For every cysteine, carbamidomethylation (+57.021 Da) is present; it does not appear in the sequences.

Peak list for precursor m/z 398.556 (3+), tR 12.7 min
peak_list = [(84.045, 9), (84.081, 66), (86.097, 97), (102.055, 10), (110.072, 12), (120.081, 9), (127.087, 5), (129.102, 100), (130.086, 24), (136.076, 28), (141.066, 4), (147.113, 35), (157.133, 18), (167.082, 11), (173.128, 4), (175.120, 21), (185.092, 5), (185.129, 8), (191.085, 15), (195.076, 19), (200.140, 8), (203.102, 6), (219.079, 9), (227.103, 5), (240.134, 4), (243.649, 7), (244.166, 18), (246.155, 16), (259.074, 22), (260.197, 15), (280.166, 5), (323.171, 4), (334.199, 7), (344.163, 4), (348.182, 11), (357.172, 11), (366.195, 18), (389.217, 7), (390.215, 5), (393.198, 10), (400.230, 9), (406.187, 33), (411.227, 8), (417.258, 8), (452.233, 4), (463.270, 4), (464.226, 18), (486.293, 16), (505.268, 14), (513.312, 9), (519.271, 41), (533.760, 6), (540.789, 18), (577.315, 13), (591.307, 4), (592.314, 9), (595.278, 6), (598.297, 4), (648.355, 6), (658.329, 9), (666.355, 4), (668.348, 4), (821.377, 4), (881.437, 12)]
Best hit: IAKEEHPELK
Certainty: confident, 99%
PTMs: none
Theoretical neutral mass: 1192.6452 Da
Share of listed intensity explained: 48%
Cleavages seen: 6 of 9
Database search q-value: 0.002
Neutral mass: 1192.646 Da
Peak assignments:
129.102	y1-H2O
86.097	immonium L/I
84.081	immonium K-NH3
147.113	y1
130.086	y1-NH3
540.789	y9²⁺
157.133	a2
486.293	y4
260.197	y2
505.268	y8²⁺
110.072	immonium H
881.437	y7
102.055	immonium E
84.045	immonium E-H2O
185.129	b2
243.649	y4²⁺

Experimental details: Digestion of the proteins employed trypsin.